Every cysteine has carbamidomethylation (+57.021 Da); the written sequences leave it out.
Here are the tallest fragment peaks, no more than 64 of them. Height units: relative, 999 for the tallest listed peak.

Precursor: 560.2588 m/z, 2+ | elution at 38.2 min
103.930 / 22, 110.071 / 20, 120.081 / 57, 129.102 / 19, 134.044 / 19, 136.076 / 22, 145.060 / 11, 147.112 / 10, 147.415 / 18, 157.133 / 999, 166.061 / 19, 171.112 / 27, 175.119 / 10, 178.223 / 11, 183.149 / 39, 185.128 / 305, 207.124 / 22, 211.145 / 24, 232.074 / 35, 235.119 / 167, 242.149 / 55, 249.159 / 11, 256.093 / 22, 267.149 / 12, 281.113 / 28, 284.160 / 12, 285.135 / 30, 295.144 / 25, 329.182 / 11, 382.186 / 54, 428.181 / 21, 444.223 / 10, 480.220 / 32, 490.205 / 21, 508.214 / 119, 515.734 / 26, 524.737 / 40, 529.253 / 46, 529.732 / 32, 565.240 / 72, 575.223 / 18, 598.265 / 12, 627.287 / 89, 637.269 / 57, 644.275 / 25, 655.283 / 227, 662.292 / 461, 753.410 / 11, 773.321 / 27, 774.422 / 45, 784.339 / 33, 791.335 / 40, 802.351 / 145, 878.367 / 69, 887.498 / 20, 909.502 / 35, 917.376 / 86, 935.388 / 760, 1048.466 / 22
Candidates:
1. ALGSEPHFFD | 99%
Elemental formula: C52H70N12O16
Monoisotopic mass: 1118.5033 Da
Mass error: -0.2 ppm
Intensity explained: 74%
Bond coverage: 9 of 9
Neutral mass: 1118.503 Da
Order not shown by the fragments: none
Peak labels: 110.071 = imm H, 120.081 = imm F, 134.044 = y1, 145.060 = int GS, 157.133 = a2, 171.112 = int LG, 185.128 = b2, 207.124 = int PH-CO, 235.119 = int PH, 242.149 = b3, 267.149 = int FF-CO, 281.113 = y2, 285.135 = int HF, 295.144 = int FF, 329.182 = b4, 382.186 = int PHF, 428.181 = y3, 515.734 = y9-H2O++, 524.737 = y9++, 529.253 = int PHFF, 565.240 = y4, 662.292 = y5, 773.321 = y6-H2O, 791.335 = y6, 878.367 = y7, 917.376 = y8-H2O, 935.388 = y8, 1048.466 = y9

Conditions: Note that the data were acquired on Orbitrap Fusion ETD with HCD fragmentation. Source: synthetic peptides.